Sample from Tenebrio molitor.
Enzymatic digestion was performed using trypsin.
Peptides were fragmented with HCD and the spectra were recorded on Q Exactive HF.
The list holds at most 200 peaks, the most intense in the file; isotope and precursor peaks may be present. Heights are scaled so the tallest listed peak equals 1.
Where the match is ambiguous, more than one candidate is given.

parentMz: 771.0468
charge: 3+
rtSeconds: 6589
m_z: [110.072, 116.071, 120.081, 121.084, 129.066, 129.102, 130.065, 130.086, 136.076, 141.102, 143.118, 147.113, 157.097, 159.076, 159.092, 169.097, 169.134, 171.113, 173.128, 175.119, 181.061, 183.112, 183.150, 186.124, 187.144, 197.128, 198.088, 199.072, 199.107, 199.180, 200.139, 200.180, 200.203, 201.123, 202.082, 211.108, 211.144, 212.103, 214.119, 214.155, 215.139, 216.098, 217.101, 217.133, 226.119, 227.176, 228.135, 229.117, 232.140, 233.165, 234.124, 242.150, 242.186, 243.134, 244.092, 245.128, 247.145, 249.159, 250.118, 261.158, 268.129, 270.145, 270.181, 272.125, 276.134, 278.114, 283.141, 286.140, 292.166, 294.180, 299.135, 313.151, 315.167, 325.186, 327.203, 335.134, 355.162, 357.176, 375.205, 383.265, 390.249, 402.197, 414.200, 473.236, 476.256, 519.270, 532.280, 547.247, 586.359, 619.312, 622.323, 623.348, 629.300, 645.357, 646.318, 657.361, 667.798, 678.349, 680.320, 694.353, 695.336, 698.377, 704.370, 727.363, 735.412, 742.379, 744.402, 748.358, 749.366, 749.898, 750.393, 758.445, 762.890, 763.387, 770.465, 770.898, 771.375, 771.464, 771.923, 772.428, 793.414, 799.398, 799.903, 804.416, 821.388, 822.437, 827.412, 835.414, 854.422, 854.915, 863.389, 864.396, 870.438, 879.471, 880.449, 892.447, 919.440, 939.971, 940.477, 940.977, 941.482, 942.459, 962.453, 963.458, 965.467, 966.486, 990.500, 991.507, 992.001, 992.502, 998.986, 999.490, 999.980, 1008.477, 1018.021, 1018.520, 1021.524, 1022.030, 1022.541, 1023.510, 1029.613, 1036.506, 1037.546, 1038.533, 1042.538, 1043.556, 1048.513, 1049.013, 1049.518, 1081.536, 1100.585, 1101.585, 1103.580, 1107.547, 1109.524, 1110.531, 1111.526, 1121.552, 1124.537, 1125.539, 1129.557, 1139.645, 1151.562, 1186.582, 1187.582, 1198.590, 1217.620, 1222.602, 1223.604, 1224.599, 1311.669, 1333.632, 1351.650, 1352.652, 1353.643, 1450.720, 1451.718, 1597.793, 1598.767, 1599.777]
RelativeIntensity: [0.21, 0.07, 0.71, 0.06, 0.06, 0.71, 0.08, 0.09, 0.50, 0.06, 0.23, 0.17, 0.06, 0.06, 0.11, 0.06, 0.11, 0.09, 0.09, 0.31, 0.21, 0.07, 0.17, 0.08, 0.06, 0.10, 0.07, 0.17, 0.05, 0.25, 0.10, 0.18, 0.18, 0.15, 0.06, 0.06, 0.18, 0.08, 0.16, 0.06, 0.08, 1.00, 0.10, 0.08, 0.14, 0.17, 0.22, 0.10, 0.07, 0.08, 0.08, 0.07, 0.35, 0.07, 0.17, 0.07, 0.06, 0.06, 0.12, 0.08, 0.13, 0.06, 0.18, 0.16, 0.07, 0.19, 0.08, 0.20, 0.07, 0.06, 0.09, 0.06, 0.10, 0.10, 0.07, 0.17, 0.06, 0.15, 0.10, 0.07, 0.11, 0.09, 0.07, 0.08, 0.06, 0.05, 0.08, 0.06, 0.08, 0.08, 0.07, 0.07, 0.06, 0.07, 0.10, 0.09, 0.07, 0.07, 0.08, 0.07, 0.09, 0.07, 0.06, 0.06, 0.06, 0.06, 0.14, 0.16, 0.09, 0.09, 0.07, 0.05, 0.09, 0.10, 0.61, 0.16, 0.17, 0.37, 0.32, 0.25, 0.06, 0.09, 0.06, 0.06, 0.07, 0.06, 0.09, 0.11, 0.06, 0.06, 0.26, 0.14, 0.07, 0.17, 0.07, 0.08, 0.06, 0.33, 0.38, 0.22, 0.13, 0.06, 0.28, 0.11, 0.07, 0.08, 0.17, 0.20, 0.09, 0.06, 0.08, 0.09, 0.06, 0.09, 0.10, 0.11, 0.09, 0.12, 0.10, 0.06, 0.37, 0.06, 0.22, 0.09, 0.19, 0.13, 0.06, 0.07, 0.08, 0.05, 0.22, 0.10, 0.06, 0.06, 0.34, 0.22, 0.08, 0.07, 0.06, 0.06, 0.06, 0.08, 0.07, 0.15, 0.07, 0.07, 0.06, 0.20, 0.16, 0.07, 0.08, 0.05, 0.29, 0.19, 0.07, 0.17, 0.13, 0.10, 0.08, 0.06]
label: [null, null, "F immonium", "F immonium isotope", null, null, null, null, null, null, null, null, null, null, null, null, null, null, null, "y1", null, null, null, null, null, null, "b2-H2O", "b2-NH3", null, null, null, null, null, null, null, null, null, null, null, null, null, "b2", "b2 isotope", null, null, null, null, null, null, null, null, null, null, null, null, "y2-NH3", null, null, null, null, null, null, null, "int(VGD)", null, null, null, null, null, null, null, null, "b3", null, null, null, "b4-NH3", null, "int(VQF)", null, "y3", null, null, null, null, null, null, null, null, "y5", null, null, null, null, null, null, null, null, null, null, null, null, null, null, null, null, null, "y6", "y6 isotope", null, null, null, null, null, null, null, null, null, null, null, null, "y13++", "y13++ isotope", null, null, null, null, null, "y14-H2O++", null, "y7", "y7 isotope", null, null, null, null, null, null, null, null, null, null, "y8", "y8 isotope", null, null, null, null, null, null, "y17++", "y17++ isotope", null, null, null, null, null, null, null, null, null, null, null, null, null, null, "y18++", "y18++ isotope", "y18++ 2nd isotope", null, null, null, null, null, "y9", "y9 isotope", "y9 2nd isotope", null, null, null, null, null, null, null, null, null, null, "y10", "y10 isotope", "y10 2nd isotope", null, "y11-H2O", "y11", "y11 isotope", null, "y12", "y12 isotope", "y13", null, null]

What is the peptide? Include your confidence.
SQVGDVQFVELFVDENDKSR (prob. 99%)

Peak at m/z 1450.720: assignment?
m/z 1450.720 corresponds to y12, i.e. the last 12 residues (VELFVDENDKSR), charge 1+.

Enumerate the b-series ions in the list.
b2 and b3.

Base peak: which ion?
Ion b2 is the peak at m/z 216.098: the first 2 residues (SQ), charge 1+.